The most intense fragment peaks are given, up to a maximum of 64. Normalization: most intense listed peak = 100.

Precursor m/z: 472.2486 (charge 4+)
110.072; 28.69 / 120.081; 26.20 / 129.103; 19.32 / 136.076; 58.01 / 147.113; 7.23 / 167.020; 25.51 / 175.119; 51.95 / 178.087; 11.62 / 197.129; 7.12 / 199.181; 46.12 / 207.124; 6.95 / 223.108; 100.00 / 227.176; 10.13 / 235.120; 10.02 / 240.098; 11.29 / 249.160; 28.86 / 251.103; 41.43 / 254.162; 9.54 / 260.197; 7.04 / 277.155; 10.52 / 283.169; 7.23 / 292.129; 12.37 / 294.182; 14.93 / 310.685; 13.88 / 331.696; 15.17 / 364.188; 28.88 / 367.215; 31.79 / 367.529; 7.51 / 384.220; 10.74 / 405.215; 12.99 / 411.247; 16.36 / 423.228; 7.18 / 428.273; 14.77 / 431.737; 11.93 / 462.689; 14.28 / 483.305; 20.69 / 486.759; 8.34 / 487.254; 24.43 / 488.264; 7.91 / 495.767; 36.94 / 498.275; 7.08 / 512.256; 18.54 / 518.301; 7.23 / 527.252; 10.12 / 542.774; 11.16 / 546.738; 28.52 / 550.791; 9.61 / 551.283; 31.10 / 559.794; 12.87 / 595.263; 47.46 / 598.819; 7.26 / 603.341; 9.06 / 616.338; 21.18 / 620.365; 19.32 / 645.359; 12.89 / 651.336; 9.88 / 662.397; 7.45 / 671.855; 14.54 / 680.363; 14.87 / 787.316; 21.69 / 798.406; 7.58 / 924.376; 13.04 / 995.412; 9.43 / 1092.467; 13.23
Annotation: a2 at 223.108 | immonium Y at 136.076 | y1 at 175.119 | b2 at 251.103 | y8++ at 495.767 | y6++ at 367.215 | y9-NH3++ at 551.283 | b3 at 364.188 | internal YL-CO at 249.160 | immonium H at 110.072 | y8-NH3++ at 487.254 | y10++ at 616.338 | y3-NH3 at 411.247 | y5++ at 331.696 | y11++ at 680.363 | y3 at 428.273 | y11-NH3++ at 671.855 | internal LYQ at 405.215 | y5-NH3 at 645.359 | y9++ at 559.794 | internal YQ at 292.129 | y7++ at 431.737 | internal YL at 277.155 | b4 at 527.252 | internal PH at 235.120 | y9-H2O++ at 550.791 | internal PR at 254.162 | y8-H2O++ at 486.759 | internal LYQL at 518.301 | y4++ at 283.169 | y7-NH3++ at 423.228 | internal PH-CO at 207.124
What it could be:
- SYLYQLQQEAPHPRR (99%)
Modifications: none
Precursor error: +3.1 ppm
Share of listed intensity explained: 59%
Bonds covered: 12 of 14
Protein: N-chimaerin (CHN1, P15882)
Organism: Homo sapiens
Neutral mass: 1884.965 Da
Order not shown by the fragments: S1-Y2, P13-R14

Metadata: Species of origin: Homo sapiens. The protein sample was treated with trypsin for digestion. Which fragmentation method? HCD.